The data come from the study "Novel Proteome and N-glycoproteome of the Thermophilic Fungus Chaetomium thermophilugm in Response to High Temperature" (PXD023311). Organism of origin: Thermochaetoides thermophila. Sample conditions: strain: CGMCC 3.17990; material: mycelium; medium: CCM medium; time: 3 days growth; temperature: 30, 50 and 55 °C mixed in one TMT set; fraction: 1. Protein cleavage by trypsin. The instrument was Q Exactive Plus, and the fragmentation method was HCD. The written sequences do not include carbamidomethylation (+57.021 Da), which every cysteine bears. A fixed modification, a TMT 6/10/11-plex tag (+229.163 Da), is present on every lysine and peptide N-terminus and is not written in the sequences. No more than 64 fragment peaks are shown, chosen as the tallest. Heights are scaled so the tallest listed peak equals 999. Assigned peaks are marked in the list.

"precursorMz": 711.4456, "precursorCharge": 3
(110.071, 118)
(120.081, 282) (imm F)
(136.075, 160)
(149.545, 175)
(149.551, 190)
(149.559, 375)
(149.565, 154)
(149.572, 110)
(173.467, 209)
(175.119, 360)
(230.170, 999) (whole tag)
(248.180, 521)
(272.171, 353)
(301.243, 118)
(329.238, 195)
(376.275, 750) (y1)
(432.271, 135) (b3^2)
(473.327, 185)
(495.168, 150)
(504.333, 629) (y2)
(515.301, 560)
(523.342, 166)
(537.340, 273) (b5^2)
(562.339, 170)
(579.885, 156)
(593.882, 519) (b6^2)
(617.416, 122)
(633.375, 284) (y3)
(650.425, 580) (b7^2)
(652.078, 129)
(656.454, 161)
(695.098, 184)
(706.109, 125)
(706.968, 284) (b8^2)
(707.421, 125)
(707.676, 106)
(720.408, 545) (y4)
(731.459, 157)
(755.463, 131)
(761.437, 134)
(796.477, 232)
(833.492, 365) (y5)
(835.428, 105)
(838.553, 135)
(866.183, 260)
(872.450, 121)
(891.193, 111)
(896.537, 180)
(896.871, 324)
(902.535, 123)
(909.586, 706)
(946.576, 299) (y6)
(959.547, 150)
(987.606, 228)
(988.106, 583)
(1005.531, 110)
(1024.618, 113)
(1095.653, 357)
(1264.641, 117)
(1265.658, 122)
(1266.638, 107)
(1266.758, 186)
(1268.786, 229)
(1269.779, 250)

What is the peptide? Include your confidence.
FEKPLILLSEQK 0.99

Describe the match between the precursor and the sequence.
The theoretical m/z is 711.4481, which gives an error of -3.5 ppm.

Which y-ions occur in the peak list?
y1, y2, y3, y4, y5 and y6.